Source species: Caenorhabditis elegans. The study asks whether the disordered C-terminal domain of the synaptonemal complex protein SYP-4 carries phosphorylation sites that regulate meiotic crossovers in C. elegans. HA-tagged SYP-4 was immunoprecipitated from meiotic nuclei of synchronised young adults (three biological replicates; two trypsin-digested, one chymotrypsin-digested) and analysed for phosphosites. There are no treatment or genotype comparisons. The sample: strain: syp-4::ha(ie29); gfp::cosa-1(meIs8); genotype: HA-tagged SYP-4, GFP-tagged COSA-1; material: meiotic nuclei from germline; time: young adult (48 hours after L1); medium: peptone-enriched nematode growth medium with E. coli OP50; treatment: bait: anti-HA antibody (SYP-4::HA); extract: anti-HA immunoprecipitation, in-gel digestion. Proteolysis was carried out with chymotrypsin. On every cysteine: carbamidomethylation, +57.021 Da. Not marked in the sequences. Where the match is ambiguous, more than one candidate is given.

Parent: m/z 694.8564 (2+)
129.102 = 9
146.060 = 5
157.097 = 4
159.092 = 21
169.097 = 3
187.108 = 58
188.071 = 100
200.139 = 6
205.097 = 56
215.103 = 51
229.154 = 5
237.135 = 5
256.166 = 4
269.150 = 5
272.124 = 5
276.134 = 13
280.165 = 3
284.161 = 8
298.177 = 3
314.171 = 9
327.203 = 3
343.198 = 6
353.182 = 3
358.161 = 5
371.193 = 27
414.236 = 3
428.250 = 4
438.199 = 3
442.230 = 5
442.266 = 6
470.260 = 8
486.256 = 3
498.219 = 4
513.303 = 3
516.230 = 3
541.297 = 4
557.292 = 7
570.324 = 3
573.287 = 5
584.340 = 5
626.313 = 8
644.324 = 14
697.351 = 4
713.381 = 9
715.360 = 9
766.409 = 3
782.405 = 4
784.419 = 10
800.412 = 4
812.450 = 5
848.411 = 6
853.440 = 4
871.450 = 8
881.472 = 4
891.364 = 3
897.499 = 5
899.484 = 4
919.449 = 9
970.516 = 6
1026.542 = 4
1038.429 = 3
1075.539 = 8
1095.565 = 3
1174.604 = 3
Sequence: DVVGVAKDLESAW (99%)
Modifications: none
Precursor error: -0.1 ppm
Explained intensity: 58%
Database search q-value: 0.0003
Measured neutral mass: 1387.698 Da
Peak identities:
m/z 129.102: internal-VG-CO
m/z 157.097: internal-VG
m/z 159.092: imm(W)
m/z 187.108: a_2
m/z 200.139: internal-AK
m/z 205.097: y_1
m/z 215.103: b_2
m/z 256.166: internal-VVG
m/z 276.134: y_2
m/z 314.171: b_3
m/z 327.203: internal-VGVA
m/z 343.198: a_4
m/z 353.182: b_4-H2O
m/z 358.161: internal-DLE
m/z 371.193: b_4
m/z 414.236: internal-VAKD
m/z 428.250: internal-AKDL
m/z 442.266: a_5
m/z 470.260: b_5
m/z 486.256: internal-KDLE
m/z 513.303: a_6
m/z 541.297: b_6
m/z 557.292: b_11^2+
m/z 766.409: b_8-H2O
m/z 784.419: b_8
m/z 848.411: y_7
m/z 897.499: b_9
m/z 919.449: y_8
m/z 1026.542: b_10
m/z 1075.539: y_10
m/z 1095.565: b_11-H2O
m/z 1174.604: y_11